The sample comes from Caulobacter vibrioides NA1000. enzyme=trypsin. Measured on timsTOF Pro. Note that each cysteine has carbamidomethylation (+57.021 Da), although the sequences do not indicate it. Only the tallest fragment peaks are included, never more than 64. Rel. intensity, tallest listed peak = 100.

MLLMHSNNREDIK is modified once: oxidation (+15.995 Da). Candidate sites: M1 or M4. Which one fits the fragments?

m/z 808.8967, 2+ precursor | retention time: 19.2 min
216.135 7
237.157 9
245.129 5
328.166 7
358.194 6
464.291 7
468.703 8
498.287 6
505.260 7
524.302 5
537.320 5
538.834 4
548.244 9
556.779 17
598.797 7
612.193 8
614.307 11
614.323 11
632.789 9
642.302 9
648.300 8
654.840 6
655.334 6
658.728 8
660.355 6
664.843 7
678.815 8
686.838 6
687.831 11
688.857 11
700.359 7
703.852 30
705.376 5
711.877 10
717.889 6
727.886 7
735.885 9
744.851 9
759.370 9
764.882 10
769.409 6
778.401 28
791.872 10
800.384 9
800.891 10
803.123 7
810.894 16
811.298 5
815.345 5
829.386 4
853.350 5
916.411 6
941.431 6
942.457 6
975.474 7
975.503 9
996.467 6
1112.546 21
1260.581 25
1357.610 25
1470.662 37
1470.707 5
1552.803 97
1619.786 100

The ions b2 at 245.129 and y11++ at 686.838 fit M4 and not M1. The site turns out to be M4: MLLM[+15.9949]HSNNREDIK.

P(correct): 0.99
Peak assignments:
y5	660.355
y8	975.474
y9	1112.546
y9++	556.779
y11++	686.838
b2	245.129
b4	505.260
b5	642.302
b11	1357.610
b12	1470.662
y3-NH3	358.194
p-NH3++	800.384
p-NH3++ isotope	800.891